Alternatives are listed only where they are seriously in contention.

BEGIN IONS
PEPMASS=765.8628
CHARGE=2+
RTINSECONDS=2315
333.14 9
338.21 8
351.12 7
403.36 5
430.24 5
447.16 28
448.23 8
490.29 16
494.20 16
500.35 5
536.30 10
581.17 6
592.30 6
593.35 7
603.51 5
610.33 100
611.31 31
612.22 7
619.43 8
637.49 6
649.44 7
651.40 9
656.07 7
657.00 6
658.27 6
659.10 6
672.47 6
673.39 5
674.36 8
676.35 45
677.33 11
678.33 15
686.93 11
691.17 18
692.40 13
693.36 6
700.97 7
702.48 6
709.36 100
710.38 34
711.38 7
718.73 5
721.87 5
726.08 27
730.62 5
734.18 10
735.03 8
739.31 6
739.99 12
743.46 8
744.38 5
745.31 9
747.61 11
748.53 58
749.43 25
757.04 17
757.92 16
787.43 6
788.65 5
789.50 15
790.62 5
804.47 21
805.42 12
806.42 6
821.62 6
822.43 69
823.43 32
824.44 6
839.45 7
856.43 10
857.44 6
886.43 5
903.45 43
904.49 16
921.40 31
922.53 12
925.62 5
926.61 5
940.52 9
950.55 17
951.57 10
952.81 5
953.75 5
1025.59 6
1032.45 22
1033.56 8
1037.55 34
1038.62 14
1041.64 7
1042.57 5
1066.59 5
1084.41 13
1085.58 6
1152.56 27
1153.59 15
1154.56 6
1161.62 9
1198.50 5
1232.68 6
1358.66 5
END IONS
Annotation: y3 = 333.14; y4 = 447.16; y5 = 610.33; y6 = 709.36; y7 = 822.43; y8 = 950.55; y9 = 1037.55; y10 = 1152.56; y12(2+) = 686.93; b5 = 494.20; b6 = 581.17; b9 = 921.40; b10 = 1084.41; b11 = 1198.50; y4-NH3 = 430.24; y5-H2O = 592.30; y5-NH3 = 593.35; b9-H2O = 903.45; b10-H2O = 1066.59; a4 = 351.12; parent-H2O(2+) = 757.04; y4 13C = 448.23; y5 13C = 611.31; y6 13C = 710.38; y7 13C = 823.43; b9-H2O 13C = 904.49; b9 13C = 922.53; y8 13C = 951.57; y9 13C = 1038.62; b10 13C = 1085.58; y10 13C = 1153.59
Assignment: SAGYDSQIVYNSAR - high, 99%
Mods: none
Formula: C65H99N19O24
Mass error: +0.0 ppm
Bond coverage: 9 of 13
Measured neutral mass: 1529.711 Da
Order not shown by the fragments: S1-A2, G3-Y4, S12-R14

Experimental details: The protease here was trypsin. Spectra were recorded on LTQ Orbitrap Velos using CID fragmentation. Expect fragment mass errors of up to 0.5 m/z.